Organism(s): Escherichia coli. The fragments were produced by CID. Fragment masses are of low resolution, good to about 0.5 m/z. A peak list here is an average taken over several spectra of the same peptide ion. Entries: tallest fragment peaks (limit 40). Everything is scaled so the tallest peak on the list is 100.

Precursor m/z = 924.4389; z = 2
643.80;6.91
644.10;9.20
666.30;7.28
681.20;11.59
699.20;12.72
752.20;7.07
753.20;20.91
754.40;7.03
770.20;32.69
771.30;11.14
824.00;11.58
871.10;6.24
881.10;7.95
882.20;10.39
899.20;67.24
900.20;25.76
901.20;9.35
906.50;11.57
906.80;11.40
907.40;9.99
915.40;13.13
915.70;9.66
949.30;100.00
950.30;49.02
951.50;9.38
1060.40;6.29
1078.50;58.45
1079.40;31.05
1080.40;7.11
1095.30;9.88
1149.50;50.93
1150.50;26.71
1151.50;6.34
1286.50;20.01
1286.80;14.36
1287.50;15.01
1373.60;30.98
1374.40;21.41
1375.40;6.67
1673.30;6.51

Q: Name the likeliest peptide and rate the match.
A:
1. SNC[Carbamidomethyl]ISHAEPVSSSFAVR - 99%

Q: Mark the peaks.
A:
- y6, 666.30
- y9, 949.30
- y10, 1078.50
- y11, 1149.50
- y12, 1286.50
- y12^2, 644.10
- y13, 1373.60
- y15^2, 824.00
- b6, 699.20
- b7, 770.20
- b8, 899.20
- b10, 1095.30
- y10-18, 1060.40
- b6-18, 681.20
- b7-18, 752.20
- b8-17, 882.20
- y7 or b7-17, 753.20
- prec-18^2, 915.40
- b7 M+1, 771.30
- b8 M+1, 900.20
- y9 M+1, 950.30
- y10 M+1, 1079.40
- y11 M+1, 1150.50
- y13 M+1, 1374.40